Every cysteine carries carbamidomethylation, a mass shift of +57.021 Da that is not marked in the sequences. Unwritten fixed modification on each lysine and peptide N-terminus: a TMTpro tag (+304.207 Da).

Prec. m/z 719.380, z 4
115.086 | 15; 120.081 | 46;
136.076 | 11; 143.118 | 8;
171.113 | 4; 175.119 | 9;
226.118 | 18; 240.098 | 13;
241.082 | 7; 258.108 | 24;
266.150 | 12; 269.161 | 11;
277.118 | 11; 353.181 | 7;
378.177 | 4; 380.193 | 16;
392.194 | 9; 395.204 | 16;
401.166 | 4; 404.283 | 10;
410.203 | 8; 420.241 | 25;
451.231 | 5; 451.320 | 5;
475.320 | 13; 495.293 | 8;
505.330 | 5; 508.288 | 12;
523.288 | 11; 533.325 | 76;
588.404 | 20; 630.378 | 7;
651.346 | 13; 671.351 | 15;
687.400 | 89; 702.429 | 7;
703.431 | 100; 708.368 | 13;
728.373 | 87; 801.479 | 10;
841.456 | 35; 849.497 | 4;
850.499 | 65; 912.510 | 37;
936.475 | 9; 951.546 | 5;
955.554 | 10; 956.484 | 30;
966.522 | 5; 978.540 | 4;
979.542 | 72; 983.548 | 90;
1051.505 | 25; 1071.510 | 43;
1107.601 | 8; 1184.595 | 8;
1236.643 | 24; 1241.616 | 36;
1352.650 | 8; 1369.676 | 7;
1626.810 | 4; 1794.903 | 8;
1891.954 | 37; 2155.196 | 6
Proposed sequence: DLPGPQAPPASGLQGLDDIGYIGYR
Match confidence: 99%
Modified residues: only the fixed ones
Protein match: Rho GTPase activating protein 23 (Arhgap23, F1M2D4)
Residues: 425-449
Organism: Rattus norvegicus
Measured neutral mass: 2873.491 Da
Explained peaks: Y immonium = 136.076, internal-GL-CO = 143.118, internal-GL = 171.113, y(1) = 175.119, internal-PQ = 226.118, internal-APP = 266.150, internal-PPAS = 353.181, y(3)-NH3 = 378.177, internal-PGPQ = 380.193, y(3) = 395.204, internal-GLDD = 401.166, internal-PPASG = 410.203, b(1) = 420.241, internal-PGPQA = 451.231, a(2) = 505.330, y(4) = 508.288, internal-PPASGL = 523.288, b(2) = 533.325, b(3) = 630.378, y(5) = 671.351, b(4) = 687.400, y(6) = 728.373, y(7) = 841.456, b(6) = 912.510, a(7) = 955.554, y(8) = 956.484, b(7)-NH3 = 966.522, b(7) = 983.548, y(9) = 1071.510, y(10) = 1184.595, y(11) = 1241.616, y(12)-NH3 = 1352.650, y(12) = 1369.676, y(15) = 1626.810, y(17) = 1794.903, y(18) = 1891.954

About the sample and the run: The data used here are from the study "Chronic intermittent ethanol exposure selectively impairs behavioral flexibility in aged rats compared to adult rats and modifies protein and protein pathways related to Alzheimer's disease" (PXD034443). Species of origin: Rattus norvegicus. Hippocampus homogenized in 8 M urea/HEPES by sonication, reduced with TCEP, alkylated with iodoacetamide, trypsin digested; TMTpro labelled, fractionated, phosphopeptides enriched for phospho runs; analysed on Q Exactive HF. Digestion was done with trypsin. What were the spectra measured on? Q Exactive HF.